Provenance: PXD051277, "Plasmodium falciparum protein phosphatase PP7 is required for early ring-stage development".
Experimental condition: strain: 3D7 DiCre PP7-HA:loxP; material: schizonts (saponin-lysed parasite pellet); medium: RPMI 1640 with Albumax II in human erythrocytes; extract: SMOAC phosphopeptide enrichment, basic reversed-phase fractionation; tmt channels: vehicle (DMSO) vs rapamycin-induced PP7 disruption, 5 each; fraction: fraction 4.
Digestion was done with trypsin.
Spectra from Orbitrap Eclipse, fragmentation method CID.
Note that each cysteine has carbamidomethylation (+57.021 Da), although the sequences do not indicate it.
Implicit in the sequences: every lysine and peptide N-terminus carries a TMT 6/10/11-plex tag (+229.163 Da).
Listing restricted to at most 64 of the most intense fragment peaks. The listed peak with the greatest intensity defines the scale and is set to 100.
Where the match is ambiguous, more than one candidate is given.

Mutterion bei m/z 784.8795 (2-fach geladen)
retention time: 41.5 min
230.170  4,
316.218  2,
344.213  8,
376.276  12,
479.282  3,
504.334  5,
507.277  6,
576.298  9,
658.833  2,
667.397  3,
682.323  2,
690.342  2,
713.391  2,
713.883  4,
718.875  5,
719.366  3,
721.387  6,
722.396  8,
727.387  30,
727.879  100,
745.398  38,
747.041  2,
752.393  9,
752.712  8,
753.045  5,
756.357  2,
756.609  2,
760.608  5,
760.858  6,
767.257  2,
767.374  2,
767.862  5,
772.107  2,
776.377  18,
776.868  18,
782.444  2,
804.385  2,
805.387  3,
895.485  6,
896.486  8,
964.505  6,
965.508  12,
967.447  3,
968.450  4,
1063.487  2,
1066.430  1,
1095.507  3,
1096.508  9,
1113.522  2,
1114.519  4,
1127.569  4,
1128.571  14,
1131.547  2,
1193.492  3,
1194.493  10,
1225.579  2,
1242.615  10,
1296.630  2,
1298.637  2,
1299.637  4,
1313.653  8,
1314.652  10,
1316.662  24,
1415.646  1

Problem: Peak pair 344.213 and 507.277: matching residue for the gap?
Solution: Peak-to-peak difference 163.064; matches tyrosine (Y), residue mass 163.063.

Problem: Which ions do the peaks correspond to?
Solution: 376.276 [y(1)] | 504.334 [y(2)] | 667.397 [y(3)] | 895.485 [y(5)] | 344.213 [b(1)] | 507.277 [b(2)] | 1193.492 [b(7)] | 964.505 [y(6)-H3PO4] | 1127.569 [y(7)-H3PO4] | 576.298 [b(3)-H3PO4] | 690.342 [b(4)-H3PO4] | 804.385 [b(5)-H3PO4] | 967.447 [b(6)-H3PO4] | 1095.507 [b(7)-H3PO4] | 316.218 [a(1)] | 479.282 [a(2)] | 230.170 [whole tag]

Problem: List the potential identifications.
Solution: NYS(ph)NNYQK
Estimated probability: 0.99